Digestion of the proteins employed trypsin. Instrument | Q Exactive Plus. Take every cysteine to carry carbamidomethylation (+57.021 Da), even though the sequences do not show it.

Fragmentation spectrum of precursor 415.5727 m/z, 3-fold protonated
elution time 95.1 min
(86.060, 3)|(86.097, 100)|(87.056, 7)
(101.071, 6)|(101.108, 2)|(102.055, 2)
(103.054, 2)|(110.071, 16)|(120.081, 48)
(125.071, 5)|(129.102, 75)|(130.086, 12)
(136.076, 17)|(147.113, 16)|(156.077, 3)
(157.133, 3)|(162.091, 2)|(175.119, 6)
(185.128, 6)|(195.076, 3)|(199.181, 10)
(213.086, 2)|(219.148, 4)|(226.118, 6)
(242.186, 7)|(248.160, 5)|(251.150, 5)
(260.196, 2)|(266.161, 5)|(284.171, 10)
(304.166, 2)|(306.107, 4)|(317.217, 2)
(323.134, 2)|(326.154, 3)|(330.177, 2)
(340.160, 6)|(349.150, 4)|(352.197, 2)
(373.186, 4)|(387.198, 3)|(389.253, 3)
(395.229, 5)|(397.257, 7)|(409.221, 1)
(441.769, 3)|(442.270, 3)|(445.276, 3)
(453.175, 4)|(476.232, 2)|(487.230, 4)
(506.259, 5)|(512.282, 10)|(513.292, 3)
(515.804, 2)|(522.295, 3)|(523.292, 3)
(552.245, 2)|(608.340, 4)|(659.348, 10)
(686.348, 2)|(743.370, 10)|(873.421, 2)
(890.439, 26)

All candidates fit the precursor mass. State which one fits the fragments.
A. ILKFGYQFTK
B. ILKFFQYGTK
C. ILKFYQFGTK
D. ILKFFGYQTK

A fits best.

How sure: firm
Fragment annotation:
86.097: L/I immonium
129.102: y1-H2O
120.081: F immonium
890.439: y7
136.076: Y immonium
147.113: y1
130.086: y1-NH3
743.370: y6
199.181: a2
242.186: internal LK
101.071: Q immonium
395.229: y3
506.259: y4-NH3
248.160: y2
349.150: internal GYQ
523.292: y4
389.253: internal LKF
686.348: y5
873.421: y7-NH3
101.108: K immonium